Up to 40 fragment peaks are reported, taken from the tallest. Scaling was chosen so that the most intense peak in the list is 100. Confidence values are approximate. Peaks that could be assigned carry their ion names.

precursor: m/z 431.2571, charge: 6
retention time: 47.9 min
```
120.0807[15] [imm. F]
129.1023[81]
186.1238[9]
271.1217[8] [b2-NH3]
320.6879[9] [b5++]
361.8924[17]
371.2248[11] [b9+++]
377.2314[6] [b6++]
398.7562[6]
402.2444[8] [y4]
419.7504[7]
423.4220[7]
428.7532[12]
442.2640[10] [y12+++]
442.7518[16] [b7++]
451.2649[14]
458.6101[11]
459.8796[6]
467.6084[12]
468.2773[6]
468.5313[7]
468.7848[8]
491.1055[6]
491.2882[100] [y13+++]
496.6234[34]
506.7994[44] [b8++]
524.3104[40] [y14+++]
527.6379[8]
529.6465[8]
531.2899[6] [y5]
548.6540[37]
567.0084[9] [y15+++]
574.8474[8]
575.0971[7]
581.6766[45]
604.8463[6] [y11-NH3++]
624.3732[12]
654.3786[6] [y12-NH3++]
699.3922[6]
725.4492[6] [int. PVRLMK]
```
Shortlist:
- MRPVRLMKVFVTRRIPAEGRVA | probable, 90%
Elemental formula: C114H200N38O26S2
Theoretical neutral mass: 2581.4937 Da
Precursor mass error: +2.0 ppm
Share of listed intensity explained: 45%
Bond coverage: 8 of 21
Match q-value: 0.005
Protein: Glyoxylate reductase/hydroxypyruvate reductase (GRHPR, Q9UBQ7)
Position in protein: 1-22
Observed mass: 2581.499 Da
Residues whose order the peaks leave open: M1-R5, V11-A17, G19-A22

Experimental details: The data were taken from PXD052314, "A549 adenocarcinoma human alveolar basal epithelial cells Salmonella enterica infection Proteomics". Species listed for the study: Escherichia coli and Homo sapiens. Experimental condition: strain: A549; material: cells. Take into account that no protease digestion was applied to these peptides. Spectra were acquired by HCD fragmentation; the instrument was Orbitrap Exploris 480.